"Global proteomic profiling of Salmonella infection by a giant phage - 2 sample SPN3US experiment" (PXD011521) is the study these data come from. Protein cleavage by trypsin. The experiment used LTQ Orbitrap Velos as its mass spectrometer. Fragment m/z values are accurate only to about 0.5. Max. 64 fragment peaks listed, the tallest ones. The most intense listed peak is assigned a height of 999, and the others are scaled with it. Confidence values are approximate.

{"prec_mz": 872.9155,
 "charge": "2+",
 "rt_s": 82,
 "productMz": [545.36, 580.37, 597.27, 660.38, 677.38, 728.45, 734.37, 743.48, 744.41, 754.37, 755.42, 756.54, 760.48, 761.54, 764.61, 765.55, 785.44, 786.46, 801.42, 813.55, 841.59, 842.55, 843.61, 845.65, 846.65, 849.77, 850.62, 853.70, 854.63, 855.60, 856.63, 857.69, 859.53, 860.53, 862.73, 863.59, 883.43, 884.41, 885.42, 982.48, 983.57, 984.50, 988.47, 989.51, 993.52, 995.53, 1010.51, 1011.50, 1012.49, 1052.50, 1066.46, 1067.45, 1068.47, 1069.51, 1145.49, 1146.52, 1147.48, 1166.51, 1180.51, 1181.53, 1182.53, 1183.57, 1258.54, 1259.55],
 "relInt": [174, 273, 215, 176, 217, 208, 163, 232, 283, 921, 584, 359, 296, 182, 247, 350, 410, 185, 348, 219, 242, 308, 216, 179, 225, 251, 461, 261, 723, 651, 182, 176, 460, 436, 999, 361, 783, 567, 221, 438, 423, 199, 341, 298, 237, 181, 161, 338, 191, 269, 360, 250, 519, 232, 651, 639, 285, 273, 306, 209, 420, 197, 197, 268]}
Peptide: TNFSLNGP[Oxidation]LGGDFSFR (prob. 35%)
Ion assignments: b5-H2O+ (545.36) | b6-NH3+ (660.38) | b6+ (677.38) | y6+ (728.45) | b7+ (734.37) | y14++ (765.55) | y7+ (785.44) | y7+ 13C (786.46) | y9-H2O+ (993.52) | y9+ (1011.50) | y9+ 13C (1012.49) | y10+ (1068.47) | y10+ 13C (1069.51) | y11+ (1182.53) | y11+ 13C (1183.57)